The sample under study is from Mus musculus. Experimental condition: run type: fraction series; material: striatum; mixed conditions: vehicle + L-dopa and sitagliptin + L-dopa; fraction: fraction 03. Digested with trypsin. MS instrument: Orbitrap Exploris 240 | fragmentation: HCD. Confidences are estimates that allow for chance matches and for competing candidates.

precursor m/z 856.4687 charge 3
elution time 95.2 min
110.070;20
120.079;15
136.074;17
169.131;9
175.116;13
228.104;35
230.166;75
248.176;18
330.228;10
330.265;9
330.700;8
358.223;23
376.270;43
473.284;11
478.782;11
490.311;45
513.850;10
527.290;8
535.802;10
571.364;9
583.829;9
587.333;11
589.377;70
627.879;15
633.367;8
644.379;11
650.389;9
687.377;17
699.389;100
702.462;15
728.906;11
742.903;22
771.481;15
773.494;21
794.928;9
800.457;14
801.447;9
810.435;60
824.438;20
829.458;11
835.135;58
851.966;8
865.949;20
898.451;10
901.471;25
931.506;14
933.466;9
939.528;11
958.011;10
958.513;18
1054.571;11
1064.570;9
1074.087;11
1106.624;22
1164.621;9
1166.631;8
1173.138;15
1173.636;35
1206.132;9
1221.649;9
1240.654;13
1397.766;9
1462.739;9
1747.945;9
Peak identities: y1 (376.270), y2 (490.311), y3 (589.377), y4 (702.462), y5 (773.494), b1 (358.223), b4 (687.377), b5 (800.457), b6²⁺ (478.782), b7²⁺ (535.802), b10 (1397.766), b10²⁺ (699.389), b11²⁺ (742.903), b12²⁺ (824.438), b14²⁺ (933.466), y2-NH3 (473.284), y3-H2O (571.364), y8-CH4SO (1106.624), y9-CH4SO (1221.649), b6-NH3 (939.528), b7-NH3²⁺ (527.290), b8-NH3²⁺ (583.829), b9-NH3²⁺ (633.367), a1 (330.228), prec-CH4SO³⁺ (835.135), Y immonium (136.074), tag ion (230.166)
First choice: (tmt)-QVETIRNLVDSYM(ox)AIVNK(tmt), probability 99%
Formula: C107[13C]8H193N27[15N]2O34S
Monoisotopic mass: 2566.4195 Da
Backbone bonds with an ion: 13 of 17
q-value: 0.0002
Protein: Dynamin-1 (Dnm1, P39053)
Residues: 658-675